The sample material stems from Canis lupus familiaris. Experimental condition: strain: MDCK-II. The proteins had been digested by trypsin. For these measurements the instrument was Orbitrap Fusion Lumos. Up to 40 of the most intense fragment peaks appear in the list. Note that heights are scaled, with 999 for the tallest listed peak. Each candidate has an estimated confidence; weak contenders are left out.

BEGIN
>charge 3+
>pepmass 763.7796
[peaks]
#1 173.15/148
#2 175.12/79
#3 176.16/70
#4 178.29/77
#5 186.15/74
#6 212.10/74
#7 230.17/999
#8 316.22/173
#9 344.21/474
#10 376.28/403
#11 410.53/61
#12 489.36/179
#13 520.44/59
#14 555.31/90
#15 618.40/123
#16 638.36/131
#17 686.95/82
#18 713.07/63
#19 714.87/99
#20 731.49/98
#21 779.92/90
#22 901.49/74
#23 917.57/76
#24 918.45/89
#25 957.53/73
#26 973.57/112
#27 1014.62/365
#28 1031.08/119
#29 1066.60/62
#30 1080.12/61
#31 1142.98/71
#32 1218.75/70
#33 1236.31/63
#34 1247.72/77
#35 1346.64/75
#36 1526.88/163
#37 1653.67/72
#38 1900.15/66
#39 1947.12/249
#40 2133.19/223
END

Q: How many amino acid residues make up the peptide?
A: It contains 13 residues.

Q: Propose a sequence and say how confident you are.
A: (tmt)-NPNFSEK(tmt)PWLEIK(tmt) 0.99

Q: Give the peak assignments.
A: 212.10 is internal PN, 230.17 is cleaved tag, 316.22 is a1, 344.21 is b1, 376.28 is y1, 489.36 is y2, 555.31 is b3, 618.40 is y3, 638.36 is b7++, 731.49 is y4, 779.92 is b9++, 917.57 is y5, 918.45 is b6, 957.53 is b12++, 973.57 is y12++, 1014.62 is y6

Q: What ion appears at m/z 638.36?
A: m/z 638.36 is b7++: the first 7 residues (NPNFSEK), charge 2+.